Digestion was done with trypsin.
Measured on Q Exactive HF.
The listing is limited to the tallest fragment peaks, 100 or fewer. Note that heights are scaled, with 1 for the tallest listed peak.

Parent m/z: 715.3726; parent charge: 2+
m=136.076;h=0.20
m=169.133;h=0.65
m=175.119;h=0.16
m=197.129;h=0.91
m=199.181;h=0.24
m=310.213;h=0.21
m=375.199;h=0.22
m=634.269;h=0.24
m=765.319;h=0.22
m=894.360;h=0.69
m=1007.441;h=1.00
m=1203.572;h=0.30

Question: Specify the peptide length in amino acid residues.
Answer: Residue count: 13.

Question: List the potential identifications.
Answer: ILPVLEMSGDEAR
How sure: 99%

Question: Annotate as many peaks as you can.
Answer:
mz,ion
169.13,internal PV-CO
175.12,y(1)
197.13,internal PV
199.18,a(2)
310.21,internal LPV
375.20,y(3)
634.27,y(6)
765.32,y(7)
894.36,y(8)
1007.44,y(9)
1203.57,y(11)

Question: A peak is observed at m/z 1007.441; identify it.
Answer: You are looking at y(9) at m/z 1007.441, which corresponds to the last 9 residues (LEMSGDEAR), charge 1+.

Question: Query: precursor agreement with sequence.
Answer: Expected m/z 715.3714; deviation +1.7 ppm.

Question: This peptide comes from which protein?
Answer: tRNA pseudouridine synthase B (truB, A0AAD3X4A1, Microbacterium maritypicum), residues 234 to 246.

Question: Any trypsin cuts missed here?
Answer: No.